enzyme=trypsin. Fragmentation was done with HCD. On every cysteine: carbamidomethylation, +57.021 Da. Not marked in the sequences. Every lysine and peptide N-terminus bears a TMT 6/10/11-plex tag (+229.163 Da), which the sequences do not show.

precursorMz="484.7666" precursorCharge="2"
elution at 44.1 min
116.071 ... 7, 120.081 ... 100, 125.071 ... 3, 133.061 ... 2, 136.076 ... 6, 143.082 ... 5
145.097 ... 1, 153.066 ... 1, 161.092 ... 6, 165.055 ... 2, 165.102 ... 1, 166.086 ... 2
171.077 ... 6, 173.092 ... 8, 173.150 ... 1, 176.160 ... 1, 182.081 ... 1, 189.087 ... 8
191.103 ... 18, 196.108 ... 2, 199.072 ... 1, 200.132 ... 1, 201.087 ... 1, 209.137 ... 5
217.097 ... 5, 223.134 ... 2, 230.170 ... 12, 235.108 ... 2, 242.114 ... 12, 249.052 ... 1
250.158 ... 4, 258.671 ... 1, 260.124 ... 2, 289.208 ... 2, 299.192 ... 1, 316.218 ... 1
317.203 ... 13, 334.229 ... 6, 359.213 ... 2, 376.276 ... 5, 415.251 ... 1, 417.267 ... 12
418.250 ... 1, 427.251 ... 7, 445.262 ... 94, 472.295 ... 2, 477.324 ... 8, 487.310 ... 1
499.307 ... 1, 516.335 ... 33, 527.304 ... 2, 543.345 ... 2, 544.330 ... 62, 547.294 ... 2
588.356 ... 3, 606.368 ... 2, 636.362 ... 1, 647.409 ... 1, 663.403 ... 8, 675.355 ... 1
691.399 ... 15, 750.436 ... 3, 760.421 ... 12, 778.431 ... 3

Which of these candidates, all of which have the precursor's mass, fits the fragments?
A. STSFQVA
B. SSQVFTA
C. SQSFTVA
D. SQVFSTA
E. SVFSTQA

The answer is D.

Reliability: 0.95
Peaks accounted for: 120.081 (F immonium) | 445.262 (b(2)) | 544.330 (b(3)) | 516.335 (a(3)) | 191.103 (y(2)) | 691.399 (b(4)) | 317.203 (b(1)) | 230.170 (tag ion) | 760.421 (b(5)-H2O) | 417.267 (a(2)) | 189.087 (int ST) | 173.092 (y(2)-H2O) | 663.403 (a(4)) | 427.251 (b(2)-H2O) | 161.092 (int ST-CO) | 171.077 (int ST-H2O) | 217.097 (int FS-H2O) | 778.431 (b(5)) | 750.436 (a(5)) | 260.124 (y(3)-H2O) | 235.108 (int FS) | 289.208 (a(1)) | 527.304 (b(3)-NH3)